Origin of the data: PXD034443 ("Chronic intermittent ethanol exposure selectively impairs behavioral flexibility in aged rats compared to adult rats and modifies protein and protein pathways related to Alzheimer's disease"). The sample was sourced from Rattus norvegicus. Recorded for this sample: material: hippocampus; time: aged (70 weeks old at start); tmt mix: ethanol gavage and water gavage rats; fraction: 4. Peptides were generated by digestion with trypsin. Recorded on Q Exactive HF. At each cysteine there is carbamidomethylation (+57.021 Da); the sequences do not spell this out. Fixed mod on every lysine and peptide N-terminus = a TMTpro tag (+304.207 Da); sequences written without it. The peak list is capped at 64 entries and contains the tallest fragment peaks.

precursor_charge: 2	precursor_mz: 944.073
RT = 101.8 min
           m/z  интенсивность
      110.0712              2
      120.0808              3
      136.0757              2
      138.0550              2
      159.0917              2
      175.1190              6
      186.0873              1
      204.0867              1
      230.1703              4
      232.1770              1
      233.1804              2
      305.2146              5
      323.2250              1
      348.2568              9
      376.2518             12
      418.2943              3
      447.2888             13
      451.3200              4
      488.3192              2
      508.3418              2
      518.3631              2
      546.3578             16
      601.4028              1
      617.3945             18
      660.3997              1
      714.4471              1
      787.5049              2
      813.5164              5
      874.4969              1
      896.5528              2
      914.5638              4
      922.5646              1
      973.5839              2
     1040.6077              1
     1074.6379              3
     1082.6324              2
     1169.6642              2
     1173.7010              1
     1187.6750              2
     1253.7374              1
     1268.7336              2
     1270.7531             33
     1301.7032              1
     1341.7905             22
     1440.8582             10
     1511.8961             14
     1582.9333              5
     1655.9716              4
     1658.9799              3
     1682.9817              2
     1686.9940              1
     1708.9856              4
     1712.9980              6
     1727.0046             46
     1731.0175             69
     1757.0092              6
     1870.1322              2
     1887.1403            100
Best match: AAVAPVTWSVISLLR
Posterior probability: 99%
Chemical formula: C82[13C]7H148N20[15N]2O22; Calculated monoisotopic mass: 1886.1314 Da; Share of listed intensity explained: 62%; Backbone bonds with an ion: 12 of 14; Protein: Calcium homeostasis modulator protein 2 (Calhm2, Q5RJQ8); Protein positions: 110-124; Neutral mass: 1886.131 Da; Order taken from the database: S12-L14
Peak labels:
imm W	159.0917
y(1)+	175.1190
whole tag	305.2146
a(1)+	348.2568
b(1)+	376.2518
b(2)+	447.2888
y(4)+	488.3192
a(3)+	518.3631
b(3)+	546.3578
y(5)+	601.4028
b(4)+	617.3945
b(5)+	714.4471
y(7)+	787.5049
b(6)+	813.5164
b(7)-H2O+	896.5528
b(7)+	914.5638
y(8)+	973.5839
y(9)+	1074.6379
b(8)-H2O+	1082.6324
b(9)-H2O+	1169.6642
y(10)+	1173.7010
b(9)+	1187.6750
y(11)-NH3+	1253.7374
b(10)-H2O+	1268.7336
y(11)+	1270.7531
y(12)+	1341.7905
y(13)+	1440.8582
y(14)+	1511.8961
precursor+	1887.1403